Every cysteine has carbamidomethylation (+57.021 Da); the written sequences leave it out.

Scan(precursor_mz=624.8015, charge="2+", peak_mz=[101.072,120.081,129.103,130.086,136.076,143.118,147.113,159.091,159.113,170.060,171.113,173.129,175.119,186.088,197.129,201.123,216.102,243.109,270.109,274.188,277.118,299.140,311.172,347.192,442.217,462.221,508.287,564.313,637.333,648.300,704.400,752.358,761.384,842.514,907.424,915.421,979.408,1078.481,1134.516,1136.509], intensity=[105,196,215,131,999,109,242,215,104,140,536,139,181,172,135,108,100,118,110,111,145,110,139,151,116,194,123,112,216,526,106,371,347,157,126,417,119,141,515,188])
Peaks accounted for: 175.119 (y(1) +R) | 508.287 (y(4) +SVF) | 637.333 (y(5) +E) | 752.358 (y(6) +D) | 915.421 (y(7) +Y) | 1078.481 (y(8) +Y) | 171.113 (b(2) +IG) | 143.118 (a(2)) | 120.081 (F immonium) | 136.076 (Y immonium)
Candidate peptides: {"IGYYDESVFR": "fairly high"}
Error: +5.0 ppm
Explained intensity: 39%
Bond coverage: 6 of 9
Organism: Sordaria macrospora
Neutral mass: 1247.588 Da
Cleavage: one end was not made by the enzyme

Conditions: Source organism: Sordaria macrospora. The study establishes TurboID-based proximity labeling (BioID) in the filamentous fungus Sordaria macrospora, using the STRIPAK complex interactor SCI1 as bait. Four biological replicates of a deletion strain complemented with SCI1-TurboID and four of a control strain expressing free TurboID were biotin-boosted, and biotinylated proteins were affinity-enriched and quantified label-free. Sample details: material: mycelium; medium: Sordaria Westergaard's medium with 50 nM biotin and 40 mg/L arginine; time: 4 days growth; treatment: biotin boost 10 µM, 30 min; extract: biotin affinity purification (Strep-Tactin). The proteins were cleaved with trypsin. The instrument was Q Exactive HF. Charge deconvolution was applied to those fragments whose charge was readable.